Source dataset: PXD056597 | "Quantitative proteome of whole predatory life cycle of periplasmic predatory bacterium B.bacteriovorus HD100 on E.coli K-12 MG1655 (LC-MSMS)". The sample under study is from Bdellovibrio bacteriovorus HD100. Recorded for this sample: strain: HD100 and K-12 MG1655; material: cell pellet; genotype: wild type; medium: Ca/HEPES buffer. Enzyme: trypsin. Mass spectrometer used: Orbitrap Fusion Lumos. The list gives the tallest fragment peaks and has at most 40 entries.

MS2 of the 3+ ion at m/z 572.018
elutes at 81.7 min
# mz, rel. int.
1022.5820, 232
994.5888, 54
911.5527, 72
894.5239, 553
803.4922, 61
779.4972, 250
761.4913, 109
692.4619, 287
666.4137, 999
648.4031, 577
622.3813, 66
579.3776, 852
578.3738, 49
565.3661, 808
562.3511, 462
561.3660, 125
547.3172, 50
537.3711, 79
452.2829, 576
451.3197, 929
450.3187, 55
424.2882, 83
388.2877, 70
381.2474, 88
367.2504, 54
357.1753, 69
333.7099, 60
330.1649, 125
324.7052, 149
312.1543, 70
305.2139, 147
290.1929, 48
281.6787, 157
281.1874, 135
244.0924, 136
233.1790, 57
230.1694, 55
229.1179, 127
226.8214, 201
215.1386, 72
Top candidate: (+304.21)-FITLDQLQK(+304.21) [0.99]
Modified residues: a TMTpro tag on the N-terminus and a TMTpro tag on K9; Calculated monoisotopic mass: 1713.0322 Da; Bonds covered: 8 of 8; Protein match: Glucose-1-phosphate thymidylyltransferase (rfbA, Q6MLY3); Species: Bdellovibrio bacteriovorus; Order not shown by the fragments: none
Identified fragments: 215.1386 internal IT, 229.1179 internal LD, 244.0924 internal DQ, 281.6787 y2-NH3(2+), 290.1929 y2(2+), 305.2139 intact tag, 312.1543 internal TLD-H2O, 330.1649 internal TLD, 357.1753 internal LDQ, 424.2882 a1, 451.3197 y1, 452.2829 b1, 537.3711 a2, 561.3660 y2-H2O, 562.3511 y2-NH3, 565.3661 b2, 579.3776 y2, 648.4031 b3-H2O, 666.4137 b3, 692.4619 y3, 761.4913 b4-H2O, 779.4972 b4, 803.4922 y4-NH3, 894.5239 b5, 994.5888 a6, 1022.5820 b6